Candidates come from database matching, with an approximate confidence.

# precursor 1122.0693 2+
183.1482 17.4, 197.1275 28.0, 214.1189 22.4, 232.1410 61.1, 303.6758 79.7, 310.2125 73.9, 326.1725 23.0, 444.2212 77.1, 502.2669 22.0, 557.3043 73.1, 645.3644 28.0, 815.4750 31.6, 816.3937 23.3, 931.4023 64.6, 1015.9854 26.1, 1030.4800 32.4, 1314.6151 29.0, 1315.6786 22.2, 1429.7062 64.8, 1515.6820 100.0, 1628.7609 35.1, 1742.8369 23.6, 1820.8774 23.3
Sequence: AAYPVLLSNGNLVDSGDLPDGR
Confidence: 0.99
Other contenders: none
PTMs: none; Formula: C97H155N27O34; Calculated mass: 2242.1230 Da; Backbone bonds with an ion: 11 of 21; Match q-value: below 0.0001; Measured neutral mass: 2242.124 Da
Assigned peaks: 197.1275 int PV, 232.1410 y2, 310.2125 int PVL, 326.1725 int DLP, 444.2212 y4, 502.2669 b5, 557.3043 y5, 815.4750 b8, 816.3937 y8, 931.4023 y9, 1030.4800 y10, 1314.6151 y13, 1515.6820 y15, 1628.7609 y16

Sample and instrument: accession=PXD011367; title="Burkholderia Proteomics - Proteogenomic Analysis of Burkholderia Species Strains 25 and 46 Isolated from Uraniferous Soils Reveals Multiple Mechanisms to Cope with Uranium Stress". The sample was prepared from Burkholderia sp. H5.7(2011). Sample conditions: strain: SRS-46; genome: SAMN08567954; material: cells; treatment: uranyl nitrate; dose: 1000 µM uranium; time: 1 day; medium: 4 M medium with 0.04% yeast extract. The enzyme used for digestion was trypsin. The instrument was Q Exactive.